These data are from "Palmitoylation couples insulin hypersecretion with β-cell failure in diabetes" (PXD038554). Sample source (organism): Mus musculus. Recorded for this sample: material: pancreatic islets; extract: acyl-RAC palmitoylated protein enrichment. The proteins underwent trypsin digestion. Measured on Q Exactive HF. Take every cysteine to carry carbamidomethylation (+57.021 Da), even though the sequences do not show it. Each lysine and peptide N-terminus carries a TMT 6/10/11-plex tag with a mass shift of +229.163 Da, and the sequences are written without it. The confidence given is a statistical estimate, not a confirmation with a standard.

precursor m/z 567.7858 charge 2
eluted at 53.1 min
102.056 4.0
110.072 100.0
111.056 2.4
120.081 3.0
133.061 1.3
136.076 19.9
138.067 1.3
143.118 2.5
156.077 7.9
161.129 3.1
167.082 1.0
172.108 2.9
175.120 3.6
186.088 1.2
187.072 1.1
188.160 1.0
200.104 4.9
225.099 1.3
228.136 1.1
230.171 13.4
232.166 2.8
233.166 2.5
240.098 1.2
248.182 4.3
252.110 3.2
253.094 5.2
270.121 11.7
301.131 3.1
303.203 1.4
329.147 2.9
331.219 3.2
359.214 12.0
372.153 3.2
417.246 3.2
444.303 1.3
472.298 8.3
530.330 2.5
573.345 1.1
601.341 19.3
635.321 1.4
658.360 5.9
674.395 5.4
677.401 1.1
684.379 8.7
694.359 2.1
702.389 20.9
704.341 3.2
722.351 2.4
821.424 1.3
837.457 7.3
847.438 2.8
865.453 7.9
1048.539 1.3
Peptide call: EIETYHN, very high, 99%
Modifications: only the fixed ones
Formula: C47[13C]4H76N11[15N]O17
Calculated mass: 1133.5556 Da
Error: +1.3 ppm
Explained intensity: 76%
Bonds covered: 6 of 6
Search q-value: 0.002
Taxon: Homo sapiens
Neutral mass: 1133.557 Da
Cleavage: one end was not made by the enzyme
Identified fragments:
102.056 4.0 = Imm-E
110.072 100.0 = Imm-H
111.056 2.4 = none
120.081 3.0 = none
133.061 1.3 = y1
136.076 19.9 = Imm-Y
138.067 1.3 = none
143.118 2.5 = none
156.077 7.9 = none
161.129 3.1 = none
167.082 1.0 = none
172.108 2.9 = none
175.120 3.6 = none
186.088 1.2 = none
187.072 1.1 = none
188.160 1.0 = none
200.104 4.9 = none
225.099 1.3 = none
228.136 1.1 = none
230.171 13.4 = whole tag
232.166 2.8 = none
233.166 2.5 = none
240.098 1.2 = none
248.182 4.3 = none
252.110 3.2 = y2-H2O
253.094 5.2 = y2-NH3
270.121 11.7 = y2
301.131 3.1 = int YH
303.203 1.4 = none
329.147 2.9 = none
331.219 3.2 = a1
359.214 12.0 = b1
372.153 3.2 = none
417.246 3.2 = none
444.303 1.3 = a2
472.298 8.3 = b2
530.330 2.5 = none
573.345 1.1 = a3
601.341 19.3 = b3
635.321 1.4 = none
658.360 5.9 = none
674.395 5.4 = a4
677.401 1.1 = none
684.379 8.7 = b4-H2O
694.359 2.1 = none
702.389 20.9 = b4
704.341 3.2 = none
722.351 2.4 = none
821.424 1.3 = none
837.457 7.3 = a5
847.438 2.8 = b5-H2O
865.453 7.9 = b5
1048.539 1.3 = none